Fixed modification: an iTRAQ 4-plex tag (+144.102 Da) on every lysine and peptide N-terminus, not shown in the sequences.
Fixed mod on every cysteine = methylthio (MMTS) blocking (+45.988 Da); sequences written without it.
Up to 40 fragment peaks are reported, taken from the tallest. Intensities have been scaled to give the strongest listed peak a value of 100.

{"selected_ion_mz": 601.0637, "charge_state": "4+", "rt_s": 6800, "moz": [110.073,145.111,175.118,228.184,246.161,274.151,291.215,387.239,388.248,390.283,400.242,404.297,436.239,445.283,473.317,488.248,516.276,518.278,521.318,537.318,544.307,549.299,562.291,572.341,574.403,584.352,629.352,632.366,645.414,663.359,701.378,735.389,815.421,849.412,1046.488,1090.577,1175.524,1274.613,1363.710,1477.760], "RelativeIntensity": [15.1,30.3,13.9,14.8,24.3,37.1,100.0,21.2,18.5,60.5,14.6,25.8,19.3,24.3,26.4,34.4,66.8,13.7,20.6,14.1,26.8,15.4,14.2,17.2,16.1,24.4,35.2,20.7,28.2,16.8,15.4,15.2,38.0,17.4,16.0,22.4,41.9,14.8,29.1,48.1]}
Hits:
1) EIELADKFENMGAQM(+15.99)VK (prob. 55%)
2) EIELADKFENM(+15.99)GAQMVK (prob. 40%)
Source protein: Chaperonin GroEL (groEL, B5EN19)
Precursor neutral mass: 2400.226 Da
Fragment ions (first sequence):
291.215 → y1
390.283 → y2
537.318 → y3
274.151 → b1
387.239 → b2
516.276 → b3
629.352 → b4
815.421 → b6
544.307 → b7^2
1363.710 → b9
1477.760 → b10
473.317 → y3-64
246.161 → a1
663.359 → internal-KFEN

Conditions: The analysed material came from Acidithiobacillus ferrooxidans ATCC 53993. Experimental condition: strain: ATCC 53993; material: cells; itraq mix: control (114), adapted to 100 mM CdSO4 (115), 60 min shock in 75 mM CdSO4 (116). Proteins were cut into peptides with trypsin. The instrument used was TripleTOF 5600.